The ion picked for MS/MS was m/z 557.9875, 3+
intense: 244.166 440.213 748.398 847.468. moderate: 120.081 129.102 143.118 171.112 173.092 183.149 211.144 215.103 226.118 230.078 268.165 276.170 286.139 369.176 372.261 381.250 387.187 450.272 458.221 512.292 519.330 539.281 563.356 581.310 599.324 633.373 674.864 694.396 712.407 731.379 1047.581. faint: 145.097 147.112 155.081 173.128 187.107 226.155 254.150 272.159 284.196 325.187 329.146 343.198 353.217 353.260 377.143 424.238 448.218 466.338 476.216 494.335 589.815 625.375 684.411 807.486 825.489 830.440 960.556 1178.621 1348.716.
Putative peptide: LPIGLMSIVDNFKPK - high, 98%
Molecular formula: C78H130N18O20S | Theoretical neutral mass: 1670.9429 Da | Error: -1.4 ppm | Cleavages seen: 13 of 14 | Protein match: Peptidase, M16 family (PBR_1208, D8DZ96) | Residues: 195-209 | Precursor neutral mass: 1670.941 Da | Residues the ladder does not order: L1-P2
Fragment assignments: 120.08 = immonium F | 129.10 = y1-H2O | 143.12 = int(IG-CO) | 147.11 = y1 | 171.11 = int(IG) | 183.15 = a2 | 187.11 = int(VD-CO) | 211.14 = b2 | 215.10 = int(VD) | 226.16 = y2-H2O | 230.08 = int(DN) | 244.17 = y2 | 268.17 = int(PIG) | 276.17 = int(FK) | 284.20 = int(IGL) | 329.15 = int(VDN) | 372.26 = y3 | 377.14 = int(DNF) | 381.25 = b4 | 424.24 = y7²⁺ | 466.34 = a5 | 476.22 = int(VDNF) | 494.34 = b5 | 512.29 = int(PIGLM) | 519.33 = y4 | 589.82 = y10²⁺ | 599.32 = int(PIGLMS) | 625.38 = b6 | 633.37 = y5 | 674.86 = y12²⁺ | 684.41 = a7 | 694.40 = b7-H2O | 712.41 = b7 | 731.38 = y6-NH3 | 748.40 = y6 | 807.49 = b8-H2O | 825.49 = b8 | 830.44 = y7-NH3 | 847.47 = y7 | 960.56 = y8 | 1047.58 = y9 | 1178.62 = y10 | 1348.72 = y12

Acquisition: The material is from Segatella baroniae B14. Recorded for this sample: strain: B14; material: cells; medium: M2-B. The protease used was trypsin. Mass spectrometer: Q Exactive HF. Fragmentation method: HCD.